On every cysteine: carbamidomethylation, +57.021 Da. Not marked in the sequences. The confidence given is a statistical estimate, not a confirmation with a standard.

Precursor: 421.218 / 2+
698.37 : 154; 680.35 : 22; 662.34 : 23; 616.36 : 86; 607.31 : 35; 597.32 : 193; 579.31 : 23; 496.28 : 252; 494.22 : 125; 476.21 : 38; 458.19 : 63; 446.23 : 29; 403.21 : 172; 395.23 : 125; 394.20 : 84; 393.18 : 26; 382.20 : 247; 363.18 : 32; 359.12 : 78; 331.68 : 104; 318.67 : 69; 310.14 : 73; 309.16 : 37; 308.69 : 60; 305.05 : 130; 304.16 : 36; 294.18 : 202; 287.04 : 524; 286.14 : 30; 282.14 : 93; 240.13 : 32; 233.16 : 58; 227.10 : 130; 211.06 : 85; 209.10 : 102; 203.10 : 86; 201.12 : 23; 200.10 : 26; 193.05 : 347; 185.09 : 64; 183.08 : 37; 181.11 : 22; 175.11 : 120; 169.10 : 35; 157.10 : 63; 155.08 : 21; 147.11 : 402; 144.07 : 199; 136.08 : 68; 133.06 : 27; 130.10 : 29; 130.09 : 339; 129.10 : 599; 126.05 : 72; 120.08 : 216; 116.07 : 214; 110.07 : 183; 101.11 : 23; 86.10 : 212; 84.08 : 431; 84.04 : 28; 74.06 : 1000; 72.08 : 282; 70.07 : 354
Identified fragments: y(1) 147.11, y(2) 294.18, y(3) 395.23, y(4) 496.28, y(5) 597.32, y(6) 698.37, b(1) 144.07, y(1)-H2O 129.10, y(1)-NH3 130.09, y(5)-H2O 579.31, y(6)-H2O 680.35, b(2)-H2O 227.10, a(1) 116.07, immonium T 74.06, immonium K-NH3 84.08, immonium K 101.11, immonium F 120.08
Best hit: (+42.01)-TTTTTFK, 0.99
Monoisotopic mass: 840.4229 Da
Bonds covered: 6 of 6
Observed mass: 840.421 Da
Order taken from the database: none

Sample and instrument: Species in the dataset: Macaca mulatta and Rattus norvegicus. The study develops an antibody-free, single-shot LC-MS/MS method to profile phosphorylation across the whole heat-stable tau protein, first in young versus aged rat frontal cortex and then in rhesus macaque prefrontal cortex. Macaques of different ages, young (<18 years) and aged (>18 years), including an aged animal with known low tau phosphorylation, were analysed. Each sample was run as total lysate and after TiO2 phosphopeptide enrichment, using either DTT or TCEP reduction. Conditions of this sample: material: dorsolateral prefrontal cortex; time: 7 years of age; age group: young; extract: heat-stable fraction, total lysate (unenriched). Digestion of the proteins employed trypsin. Instrument | Q Exactive.